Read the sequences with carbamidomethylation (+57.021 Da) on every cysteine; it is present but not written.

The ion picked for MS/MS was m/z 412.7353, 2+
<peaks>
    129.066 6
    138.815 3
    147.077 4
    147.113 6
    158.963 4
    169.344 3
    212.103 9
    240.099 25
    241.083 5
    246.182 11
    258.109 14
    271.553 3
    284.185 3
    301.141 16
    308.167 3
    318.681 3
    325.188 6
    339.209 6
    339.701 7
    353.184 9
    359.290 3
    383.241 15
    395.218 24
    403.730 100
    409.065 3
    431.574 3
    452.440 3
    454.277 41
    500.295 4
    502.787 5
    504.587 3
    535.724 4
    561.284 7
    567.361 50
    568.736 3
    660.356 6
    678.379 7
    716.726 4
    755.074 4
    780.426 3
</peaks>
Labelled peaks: 147.113: y1, 246.182: y2, 383.241: y3, 454.277: y4, 567.361: y5, 284.185: y5²⁺, 258.109: b2, 339.701: y6-NH3²⁺, 240.099: b2-H2O, 241.083: b2-NH3, 353.184: b3-H2O, 561.284: b5-H2O, 660.356: b6-H2O, 403.730: prec-H2O²⁺
Best match: EQLAHVK, 0.98
PTMs: none
Elemental formula: C36H61N11O11
Calculated mass: 823.4552 Da
Backbone bonds with an ion: 5 of 6
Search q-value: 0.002
Protein's organism: Saccharomyces cerevisiae
Observed mass: 823.456 Da
Order taken from the database: E1-Q2

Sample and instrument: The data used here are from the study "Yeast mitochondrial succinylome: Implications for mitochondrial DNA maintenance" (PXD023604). The sample under study is from Saccharomyces cerevisiae. Experimental condition: material: mitochondria (mitoplasts); genotype: wild type; extract: anti-succinyllysine enrichment. The digest was prepared with trypsin. Instrument and fragmentation method: LTQ Orbitrap Elite, HCD.